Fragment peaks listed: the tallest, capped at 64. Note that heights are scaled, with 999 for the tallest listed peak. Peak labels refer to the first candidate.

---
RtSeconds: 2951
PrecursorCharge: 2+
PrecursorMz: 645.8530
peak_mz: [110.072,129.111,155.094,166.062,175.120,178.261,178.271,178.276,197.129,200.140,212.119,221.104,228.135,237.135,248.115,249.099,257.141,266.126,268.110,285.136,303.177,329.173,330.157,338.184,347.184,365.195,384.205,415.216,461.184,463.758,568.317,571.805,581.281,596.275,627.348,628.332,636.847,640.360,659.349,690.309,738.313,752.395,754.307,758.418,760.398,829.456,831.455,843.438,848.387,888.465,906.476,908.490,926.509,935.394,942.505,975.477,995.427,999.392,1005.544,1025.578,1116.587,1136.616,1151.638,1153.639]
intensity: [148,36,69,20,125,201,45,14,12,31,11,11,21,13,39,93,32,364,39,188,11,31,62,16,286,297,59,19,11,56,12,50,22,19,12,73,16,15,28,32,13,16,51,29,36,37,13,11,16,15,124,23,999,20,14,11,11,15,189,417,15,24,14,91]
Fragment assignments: 926.51 [y10] | 1025.58 [y11] | 266.13 [b2] | 365.20 [b3] | 347.18 [b3-H2O] | 110.07 [imm. H] | 175.12 [y1] | 249.10 [b2-NH3] | 1153.64 [y12] | 463.76 [y10^2] | 248.12 [b2-H2O] | 829.46 [y9] | 200.14 [QV-CO internal] | 758.42 [y8] | 1136.62 [y12-NH3] | 228.14 [QV internal] | 636.85 [precursor-H2O^2] | 1116.59 [b12] | 831.46 [b9] | 568.32 [y12-H2O^2] | 627.35 [y6-NH3] | 197.13 [VP internal]
First choice: HQVPAGGALAVDR - 99%
Chemical formula: C55H91N19O17 | Calculated monoisotopic mass: 1289.6840 Da | Matched intensity: 65% | Bond coverage: 7 of 12 | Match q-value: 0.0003 | Residues whose order the peaks leave open: G6-L9, A10-D12

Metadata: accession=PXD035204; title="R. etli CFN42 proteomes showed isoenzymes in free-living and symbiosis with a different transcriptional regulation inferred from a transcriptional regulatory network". Origin (species): Rhizobium etli CFN 42. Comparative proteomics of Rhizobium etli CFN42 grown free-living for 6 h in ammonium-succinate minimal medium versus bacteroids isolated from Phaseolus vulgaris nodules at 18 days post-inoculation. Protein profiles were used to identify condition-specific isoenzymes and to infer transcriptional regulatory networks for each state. Digestion enzyme: trypsin. Spectra from LTQ, fragmentation method HCD.